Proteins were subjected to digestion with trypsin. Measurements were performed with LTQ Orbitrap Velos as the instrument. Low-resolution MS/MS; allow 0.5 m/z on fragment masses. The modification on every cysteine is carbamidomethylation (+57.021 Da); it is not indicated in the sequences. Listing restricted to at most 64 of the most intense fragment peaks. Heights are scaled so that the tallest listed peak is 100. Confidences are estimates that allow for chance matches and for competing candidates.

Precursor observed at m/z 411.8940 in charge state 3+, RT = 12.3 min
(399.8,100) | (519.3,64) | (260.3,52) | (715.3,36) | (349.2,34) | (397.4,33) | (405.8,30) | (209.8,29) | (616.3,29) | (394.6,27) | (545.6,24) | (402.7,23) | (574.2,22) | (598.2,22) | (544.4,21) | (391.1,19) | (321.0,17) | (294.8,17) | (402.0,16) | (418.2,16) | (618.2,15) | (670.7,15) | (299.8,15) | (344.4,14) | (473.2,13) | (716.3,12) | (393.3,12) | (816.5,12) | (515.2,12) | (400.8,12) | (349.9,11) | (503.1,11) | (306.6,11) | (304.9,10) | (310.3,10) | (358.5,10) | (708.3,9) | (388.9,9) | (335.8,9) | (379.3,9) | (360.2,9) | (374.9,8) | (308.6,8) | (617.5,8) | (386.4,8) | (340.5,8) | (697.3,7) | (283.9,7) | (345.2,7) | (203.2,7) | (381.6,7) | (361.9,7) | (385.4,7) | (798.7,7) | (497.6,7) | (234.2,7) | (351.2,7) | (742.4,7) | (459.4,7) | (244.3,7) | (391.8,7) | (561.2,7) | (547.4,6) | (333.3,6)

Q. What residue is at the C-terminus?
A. That is lysine (K).

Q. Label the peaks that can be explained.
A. {"y2 +SK": 234.2, "y4 +PS": 418.2, "y4++": 209.8, "y5 +T": 519.3, "y5++": 260.3, "y6 +V": 618.2, "y7++ +T": 360.2, "y10++ +EKI": 545.6, "b4": 402.0, "b5 +I": 515.2, "b6 +T": 616.3, "b6++": 308.6, "b7 +V": 715.3, "b8 +T": 816.5, "b11++ +PSS": 544.4, "b7-H2O": 697.3, "b7-H2O++": 349.2, "b8-H2O++": 399.8, "y3 or y9+++": 321.0, "b6 isotope": 617.5, "b7 isotope": 716.3}

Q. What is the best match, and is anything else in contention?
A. SGEKITVTPSSK, probability 99%

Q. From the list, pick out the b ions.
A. b4, b5, b6, b7, b8 and b11.

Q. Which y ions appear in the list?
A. y2, y4, y5, y6, y7 and y10.

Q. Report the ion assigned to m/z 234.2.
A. m/z 234.2 = y2; the last 2 residues (SK), charge 1+.